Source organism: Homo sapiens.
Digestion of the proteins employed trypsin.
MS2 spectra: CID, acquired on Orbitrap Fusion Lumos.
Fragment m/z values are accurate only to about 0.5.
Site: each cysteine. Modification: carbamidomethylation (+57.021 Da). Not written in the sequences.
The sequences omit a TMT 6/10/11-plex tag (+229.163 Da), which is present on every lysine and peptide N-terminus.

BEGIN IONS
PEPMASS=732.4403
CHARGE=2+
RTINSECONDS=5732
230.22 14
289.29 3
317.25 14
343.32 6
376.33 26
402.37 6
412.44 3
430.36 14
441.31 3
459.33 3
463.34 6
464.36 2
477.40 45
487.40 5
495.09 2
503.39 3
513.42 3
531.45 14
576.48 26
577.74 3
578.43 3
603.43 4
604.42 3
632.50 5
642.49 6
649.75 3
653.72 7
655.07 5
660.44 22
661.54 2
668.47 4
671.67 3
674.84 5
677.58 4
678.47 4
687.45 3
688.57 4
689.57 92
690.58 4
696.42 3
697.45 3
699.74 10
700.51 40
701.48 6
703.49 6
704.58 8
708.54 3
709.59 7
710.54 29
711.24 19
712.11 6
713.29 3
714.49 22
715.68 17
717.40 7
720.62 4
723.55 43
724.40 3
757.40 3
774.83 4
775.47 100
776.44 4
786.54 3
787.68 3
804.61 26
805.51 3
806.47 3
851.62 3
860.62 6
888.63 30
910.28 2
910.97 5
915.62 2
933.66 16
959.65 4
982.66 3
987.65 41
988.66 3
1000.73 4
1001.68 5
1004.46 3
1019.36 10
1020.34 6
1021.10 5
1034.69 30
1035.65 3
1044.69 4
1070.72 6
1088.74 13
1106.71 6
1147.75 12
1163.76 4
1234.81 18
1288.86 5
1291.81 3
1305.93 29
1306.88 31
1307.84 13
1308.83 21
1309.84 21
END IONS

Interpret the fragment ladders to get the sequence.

Precursor record: m/z 732.4403 | charge 2+ | neutral mass 1462.866 Da.

The y series goes from the C-terminus, and its starting value is water plus a proton (19.018):
y1 376.33: +357.31 = K(+229.16)
y2 477.40: +101.07 = T
y3 576.48: +99.08 = V
y4 689.57: +113.09 = L/I
y5 804.61: +115.04 = D
y6 933.66: +129.05 = E
y7 1034.69: +101.03 = T
y8 1147.75: +113.06 = L/I
What remains between the final y ion and the whole peptide (MH+)? 316.12 = S with the terminal +229.16

The b ladder begins at 1.007 (a proton) and is read from the N-terminus:
b1 317.25: +316.24 = S with the terminal +229.16
b2 430.36: +113.11 = L/I
b3 531.45: +101.09 = T
b4 660.44: +128.99 = E
b5 775.47: +115.03 = D
b6 888.63: +113.16 = L/I
b7 987.65: +99.02 = V
b8 1088.74: +101.09 = T
What is left from the last b ion to MH+ less water: 357.12 = K(+229.16)

So the match is SLTEDLVTK, and its mass works out to 1462.865 Da. Caveat: nothing in these steps tells L from I.

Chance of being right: 0.99
Interpreted peaks: [(376.33, "y1"), (477.40, "y2"), (576.48, "y3"), (689.57, "y4"), (804.61, "y5"), (933.66, "y6"), (1034.69, "y7"), (1147.75, "y8"), (317.25, "b1"), (430.36, "b2"), (531.45, "b3"), (660.44, "b4"), (775.47, "b5"), (888.63, "b6"), (987.65, "b7"), (1088.74, "b8"), (786.54, "y5-18"), (915.62, "y6-18"), (412.44, "b2-18"), (513.42, "b3-18"), (642.49, "b4-18"), (757.40, "b5-18"), (1070.72, "b8-18"), (289.29, "a1"), (402.37, "a2"), (503.39, "a3"), (632.50, "a4"), (860.62, "a6"), (959.65, "a7"), (723.55, "parent-18(2+)"), (661.54, "b4 iso1"), (690.58, "y4 iso1"), (776.44, "b5 iso1"), (805.51, "y5 iso1"), (988.66, "b7 iso1"), (1035.65, "y7 iso1")]